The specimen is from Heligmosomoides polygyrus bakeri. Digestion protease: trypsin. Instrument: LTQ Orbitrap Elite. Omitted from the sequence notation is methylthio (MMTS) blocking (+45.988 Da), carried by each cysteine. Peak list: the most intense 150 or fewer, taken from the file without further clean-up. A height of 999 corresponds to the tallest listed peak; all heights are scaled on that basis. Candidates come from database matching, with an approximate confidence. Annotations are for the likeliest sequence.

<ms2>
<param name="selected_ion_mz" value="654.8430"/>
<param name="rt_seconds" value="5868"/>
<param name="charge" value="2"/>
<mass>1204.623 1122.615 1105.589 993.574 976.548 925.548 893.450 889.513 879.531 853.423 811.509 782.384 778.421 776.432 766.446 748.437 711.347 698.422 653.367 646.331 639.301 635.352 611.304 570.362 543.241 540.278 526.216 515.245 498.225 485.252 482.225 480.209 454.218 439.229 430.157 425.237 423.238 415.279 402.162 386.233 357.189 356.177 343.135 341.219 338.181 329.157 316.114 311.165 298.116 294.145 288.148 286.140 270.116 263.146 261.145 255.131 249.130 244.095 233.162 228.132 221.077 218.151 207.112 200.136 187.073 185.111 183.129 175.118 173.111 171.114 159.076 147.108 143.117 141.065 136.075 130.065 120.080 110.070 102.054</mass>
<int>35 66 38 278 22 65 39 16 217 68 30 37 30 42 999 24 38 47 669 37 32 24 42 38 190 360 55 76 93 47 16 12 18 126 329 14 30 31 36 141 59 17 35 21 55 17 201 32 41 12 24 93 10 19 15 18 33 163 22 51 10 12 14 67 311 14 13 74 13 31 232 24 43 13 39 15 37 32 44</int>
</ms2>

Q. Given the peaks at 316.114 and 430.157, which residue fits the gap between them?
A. The interval measures 114.043 and matches asparagine (N), residue mass 114.043.

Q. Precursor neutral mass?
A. Taking the proton mass 1.00728 off the m/z and then multiplying by 2 gives 1307.671 Da.

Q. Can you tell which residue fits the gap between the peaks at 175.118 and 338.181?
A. The spacing of 163.063 matches tyrosine (Y), whose residue mass is 163.063.

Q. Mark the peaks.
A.
m/z 102.054: Imm-E
m/z 136.075: Imm-Y
m/z 159.076: a2
m/z 175.118: y1
m/z 187.073: b2
m/z 228.132: int NI
m/z 244.095: int EN
m/z 316.114: b3
m/z 338.181: y2
m/z 341.219: int NIL
m/z 402.162: a4
m/z 430.157: b4
m/z 439.229: y3
m/z 515.245: a5
m/z 526.216: b5-NH3
m/z 540.278: y4
m/z 543.241: b5
m/z 635.352: y5-H2O
m/z 639.301: b6-NH3
m/z 646.331: precursor-NH3++
m/z 748.437: y6-H2O
m/z 766.446: y6
m/z 853.423: b8-NH3
m/z 879.531: y7
m/z 976.548: y8-NH3
m/z 993.574: y8
m/z 1105.589: y9-NH3
m/z 1122.615: y9

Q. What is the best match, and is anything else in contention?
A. DAENILLTTYR (99%)

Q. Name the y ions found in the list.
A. y1, y2, y3, y4, y6, y7, y8 and y9.

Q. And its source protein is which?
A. Carboxylic ester hydrolase (ACE-1, F6LW93), residues 405 to 415.

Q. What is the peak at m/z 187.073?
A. m/z 187.073 is b2: the first 2 residues (DA), charge 1+.